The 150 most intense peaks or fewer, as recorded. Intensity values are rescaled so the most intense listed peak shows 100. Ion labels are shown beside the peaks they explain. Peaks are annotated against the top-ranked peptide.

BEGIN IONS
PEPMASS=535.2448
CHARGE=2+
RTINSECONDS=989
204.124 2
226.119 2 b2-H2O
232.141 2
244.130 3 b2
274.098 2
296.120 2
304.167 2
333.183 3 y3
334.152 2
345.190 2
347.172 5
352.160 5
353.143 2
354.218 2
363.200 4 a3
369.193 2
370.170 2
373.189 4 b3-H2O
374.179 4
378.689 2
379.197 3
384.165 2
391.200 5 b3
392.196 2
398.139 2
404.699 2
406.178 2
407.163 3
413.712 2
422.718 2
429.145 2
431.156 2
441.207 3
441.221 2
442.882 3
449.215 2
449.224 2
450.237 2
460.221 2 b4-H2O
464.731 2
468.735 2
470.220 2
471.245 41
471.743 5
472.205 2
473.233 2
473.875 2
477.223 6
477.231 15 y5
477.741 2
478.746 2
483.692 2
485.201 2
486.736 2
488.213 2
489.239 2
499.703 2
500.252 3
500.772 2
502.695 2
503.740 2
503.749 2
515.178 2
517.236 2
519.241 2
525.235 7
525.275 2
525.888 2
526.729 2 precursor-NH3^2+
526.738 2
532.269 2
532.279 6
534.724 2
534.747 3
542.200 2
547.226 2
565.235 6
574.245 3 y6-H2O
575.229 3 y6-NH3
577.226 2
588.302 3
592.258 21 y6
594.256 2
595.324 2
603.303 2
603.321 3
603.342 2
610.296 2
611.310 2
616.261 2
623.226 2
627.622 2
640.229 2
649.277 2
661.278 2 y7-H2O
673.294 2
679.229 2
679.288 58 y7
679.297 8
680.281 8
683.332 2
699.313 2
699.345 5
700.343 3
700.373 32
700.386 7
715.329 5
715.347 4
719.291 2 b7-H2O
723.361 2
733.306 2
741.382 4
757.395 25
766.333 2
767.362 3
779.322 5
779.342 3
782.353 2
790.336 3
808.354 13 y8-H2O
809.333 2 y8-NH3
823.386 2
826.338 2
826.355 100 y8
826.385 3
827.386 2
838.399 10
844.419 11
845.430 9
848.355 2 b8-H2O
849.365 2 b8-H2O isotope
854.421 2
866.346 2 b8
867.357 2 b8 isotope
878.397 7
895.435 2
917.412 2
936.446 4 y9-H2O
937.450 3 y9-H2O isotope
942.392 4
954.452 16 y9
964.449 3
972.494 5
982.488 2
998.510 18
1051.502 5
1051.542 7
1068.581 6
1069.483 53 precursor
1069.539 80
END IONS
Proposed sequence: DKFSDGSEGK
Match confidence: 99%
Modified residues: none
Molecular formula: C44H68N12O19
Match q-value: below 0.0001
From protein: M13 family peptidase (D1632_14295, A0A3M7L7M8)
Residues: 98-107
Taxon: Chryseobacterium nematophagum
Precursor neutral mass: 1068.475 Da
Order not fixed by the main ion series: G6-S7, G9-K10

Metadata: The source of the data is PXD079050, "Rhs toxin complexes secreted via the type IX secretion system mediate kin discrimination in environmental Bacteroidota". Sample origin: Chryseobacterium nematophagum. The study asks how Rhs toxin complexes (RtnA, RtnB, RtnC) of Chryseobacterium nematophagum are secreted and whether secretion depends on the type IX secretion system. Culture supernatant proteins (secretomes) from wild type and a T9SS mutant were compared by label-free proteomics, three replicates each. Sample details: material: culture supernatant (secreted proteins); genotype: wild type; time: overnight culture; extract: TCA precipitation. The digesting enzyme was trypsin. These spectra were measured on timsTOF HT.